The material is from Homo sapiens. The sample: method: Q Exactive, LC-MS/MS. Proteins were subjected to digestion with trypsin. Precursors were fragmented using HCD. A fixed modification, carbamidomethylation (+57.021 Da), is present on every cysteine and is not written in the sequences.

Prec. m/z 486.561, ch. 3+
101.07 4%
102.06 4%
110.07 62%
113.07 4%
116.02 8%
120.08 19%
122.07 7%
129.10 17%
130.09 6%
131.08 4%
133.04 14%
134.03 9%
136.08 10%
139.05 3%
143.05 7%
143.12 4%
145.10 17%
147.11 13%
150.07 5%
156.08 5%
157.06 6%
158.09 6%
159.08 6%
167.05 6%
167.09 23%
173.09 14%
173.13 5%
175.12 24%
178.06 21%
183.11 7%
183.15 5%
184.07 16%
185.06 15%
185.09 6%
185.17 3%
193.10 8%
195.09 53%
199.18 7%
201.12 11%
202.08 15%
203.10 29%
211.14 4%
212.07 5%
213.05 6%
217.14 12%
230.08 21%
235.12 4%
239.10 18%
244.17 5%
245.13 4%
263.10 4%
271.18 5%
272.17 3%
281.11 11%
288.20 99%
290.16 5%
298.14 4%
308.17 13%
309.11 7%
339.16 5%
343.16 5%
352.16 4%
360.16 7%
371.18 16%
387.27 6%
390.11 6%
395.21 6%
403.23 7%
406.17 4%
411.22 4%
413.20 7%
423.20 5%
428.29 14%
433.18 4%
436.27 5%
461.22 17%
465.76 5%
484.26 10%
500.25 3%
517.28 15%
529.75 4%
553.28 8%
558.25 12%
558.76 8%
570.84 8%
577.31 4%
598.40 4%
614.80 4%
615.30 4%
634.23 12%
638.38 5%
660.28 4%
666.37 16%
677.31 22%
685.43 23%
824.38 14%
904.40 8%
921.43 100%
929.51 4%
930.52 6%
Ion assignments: 110.07 immonium H, 120.08 immonium F, 133.04 immonium C(cam), 158.09 y1-NH3+, 167.09 int. GH-CO, 175.12 y1+, 195.09 int. GH, 202.08 a2+, 212.07 b2-H2O+, 213.05 b2-NH3+, 217.14 int. PF-CO, 230.08 b2+, 235.12 int. HP, 245.13 int. PF, 271.18 y2-NH3+, 288.20 y2+, 308.17 int. LGH, 339.16 y5++, 343.16 b3+, 390.11 int. CNN[Deamidated], 403.23 y3+, 423.20 int. DLGH, 461.22 y7++, 500.25 y4-NH3+, 517.28 y4+, 529.75 y8++, 614.80 y10++, 615.30 y10++ iso1, 634.23 int. PFCNN[Deamidated], 660.28 y5-NH3+, 677.31 y5+, 824.38 y6+, 904.40 y7-NH3+, 921.43 y7+
Possible identities:
1. NDLGHPFCNN[Deamidated]LR (prob. 0.99)
Source protein: Glycogen debranching enzyme (AGL, P35573)